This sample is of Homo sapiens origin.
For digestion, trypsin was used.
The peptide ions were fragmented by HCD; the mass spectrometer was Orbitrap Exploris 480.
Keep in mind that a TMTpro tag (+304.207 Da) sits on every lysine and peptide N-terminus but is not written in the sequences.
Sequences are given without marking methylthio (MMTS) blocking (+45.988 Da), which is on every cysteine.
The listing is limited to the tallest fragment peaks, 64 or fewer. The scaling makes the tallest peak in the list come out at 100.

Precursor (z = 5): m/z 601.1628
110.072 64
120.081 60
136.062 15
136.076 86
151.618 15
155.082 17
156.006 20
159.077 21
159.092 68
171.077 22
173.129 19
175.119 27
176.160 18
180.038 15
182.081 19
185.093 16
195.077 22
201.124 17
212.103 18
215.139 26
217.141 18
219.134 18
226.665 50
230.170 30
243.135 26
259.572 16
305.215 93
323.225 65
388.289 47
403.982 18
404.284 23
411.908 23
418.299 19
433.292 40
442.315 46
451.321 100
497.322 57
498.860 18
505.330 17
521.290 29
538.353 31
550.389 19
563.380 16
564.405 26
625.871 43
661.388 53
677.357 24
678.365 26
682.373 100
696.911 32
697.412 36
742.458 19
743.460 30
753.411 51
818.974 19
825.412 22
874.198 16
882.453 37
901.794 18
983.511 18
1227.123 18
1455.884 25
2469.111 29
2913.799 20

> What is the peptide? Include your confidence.
QKQQEAALELEELKK
Estimated confidence: high, 99%

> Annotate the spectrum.
y1 451.321, intact tag 305.215, b3(2+) 497.322, b6(2+) 661.388, y2(2+) 442.315, b5(2+) 625.871, b2(2+) 433.292, b7(2+)+i 697.412, b7(2+) 696.911, y3(2+) 498.860, y4(2+) 563.380

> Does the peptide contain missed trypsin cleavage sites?
Yes, 2; the enzyme did not cut after K2 and K14.

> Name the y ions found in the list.
y1, y2, y3 and y4.

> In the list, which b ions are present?
b2, b3, b5, b6 and b7.